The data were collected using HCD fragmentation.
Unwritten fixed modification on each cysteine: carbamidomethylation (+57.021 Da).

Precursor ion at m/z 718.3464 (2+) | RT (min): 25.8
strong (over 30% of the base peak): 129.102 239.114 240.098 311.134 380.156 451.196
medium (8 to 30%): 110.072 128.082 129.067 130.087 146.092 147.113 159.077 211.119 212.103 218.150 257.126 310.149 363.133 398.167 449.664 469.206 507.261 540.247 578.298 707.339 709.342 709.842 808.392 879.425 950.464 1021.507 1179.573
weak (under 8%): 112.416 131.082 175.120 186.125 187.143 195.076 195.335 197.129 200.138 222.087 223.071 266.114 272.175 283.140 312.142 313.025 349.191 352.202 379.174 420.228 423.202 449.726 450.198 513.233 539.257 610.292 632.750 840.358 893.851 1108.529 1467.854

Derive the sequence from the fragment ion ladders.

The precursor at m/z 718.3464 with charge 2+ has a neutral mass of 1434.678 Da.

For the y series, read from the C-terminus and start from water plus a proton (19.018):
y1 147.113: +128.095 = K
y2 218.150: +71.037 = A
y3 349.191: +131.041 = M
y4 420.228: +71.037 = A
y5 507.261: +87.033 = S
y6 578.298: +71.037 = A
y7 707.339: +129.041 = E
y8 808.392: +101.053 = T
y9 879.425: +71.033 = A
y10 950.464: +71.039 = A
y11 1021.507: +71.043 = A
y12 1108.529: +87.022 = S
y13 1179.573: +71.044 = A
From the last y ion to the intact peptide (MH+): 256.11 = a mass that would fit Q + Q

From these steps alone: (256.11 Da)ASAAATEASAMAK.

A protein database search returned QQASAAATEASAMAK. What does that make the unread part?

256.11: QQ, 256.117 by calculation
Calculated mass 1434.677 Da; observed 1434.678 Da.

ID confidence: confident
Explained peaks: y1-H2O = 129.102; y1-NH3 = 130.087; internal-AS-CO = 131.082; y1 = 147.113; internal-AS = 159.077; y2-H2O = 200.138; y2 = 218.150; b2-H2O = 239.114; b2-NH3 = 240.098; b2 = 257.126; b3-H2O = 310.149; b3-NH3 = 311.134; y3 = 349.191; b4-NH3 = 398.167; y4 = 420.228; b5-NH3 = 469.206; y5 = 507.261; b6-H2O = 539.257; b6-NH3 = 540.247; y6 = 578.298; b7-H2O = 610.292; y7 = 707.339; p-H2O++ = 709.342; p-NH3++ = 709.842; y8 = 808.392; y9 = 879.425; y10 = 950.464; y11 = 1021.507; y12 = 1108.529; y13 = 1179.573